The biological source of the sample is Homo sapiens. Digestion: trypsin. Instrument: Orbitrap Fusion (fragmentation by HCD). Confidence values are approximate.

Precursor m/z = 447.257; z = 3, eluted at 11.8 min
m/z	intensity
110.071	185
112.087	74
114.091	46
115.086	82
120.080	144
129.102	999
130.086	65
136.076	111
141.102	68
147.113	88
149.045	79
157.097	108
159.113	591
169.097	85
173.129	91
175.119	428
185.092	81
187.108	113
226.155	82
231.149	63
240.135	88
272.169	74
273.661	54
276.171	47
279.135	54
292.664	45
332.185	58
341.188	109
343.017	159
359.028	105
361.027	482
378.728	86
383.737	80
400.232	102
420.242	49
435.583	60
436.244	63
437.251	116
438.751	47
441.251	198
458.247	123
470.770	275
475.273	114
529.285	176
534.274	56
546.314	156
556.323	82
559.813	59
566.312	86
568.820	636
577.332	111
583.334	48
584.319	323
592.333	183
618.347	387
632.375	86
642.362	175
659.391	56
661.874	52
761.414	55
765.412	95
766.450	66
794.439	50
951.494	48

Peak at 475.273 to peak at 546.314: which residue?
Subtraction gives 71.041, which matches the residue mass of alanine (A) (71.037).

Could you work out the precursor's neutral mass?
From (m/z − 1.00728) × 3 we get 1338.749 Da.

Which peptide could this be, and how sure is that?
SVGRPSPLASGRR - almost certain, 99%

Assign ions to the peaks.
y1 at 175.119; y4 at 475.273; y5 at 546.314; y5++ at 273.661; y6 at 659.391; y7++ at 378.728; y9++ at 470.770; y11++ at 577.332; b2 at 187.108; b4 at 400.232; b6 at 584.319; b6++ at 292.664; b7++ at 341.188; b8 at 794.439; b12++ at 583.334; y4-NH3 at 458.247; y5-NH3 at 529.285; y6-NH3 at 642.362; y11-NH3++ at 568.820; y12-NH3++ at 618.347; b2-H2O at 169.097; b5-H2O++ at 240.135; b6-H2O at 566.312; b7-H2O++ at 332.185; a2 at 159.113; a6 at 556.323; parent-H2O+++ at 441.251; internal-VG-CO at 129.102; internal-VG at 157.097; internal-PS at 185.092; imm. R-NH3 at 112.087

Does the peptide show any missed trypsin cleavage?
1 in total, after R12.

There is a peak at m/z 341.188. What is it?
m/z 341.188: b7++, the first 7 residues (SVGRPSP), charge 2+.

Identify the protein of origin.
USP6 N-terminal-like protein (USP6NL, Q92738), residues 391 to 403.

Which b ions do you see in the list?
b2, b4, b6, b7, b8 and b12.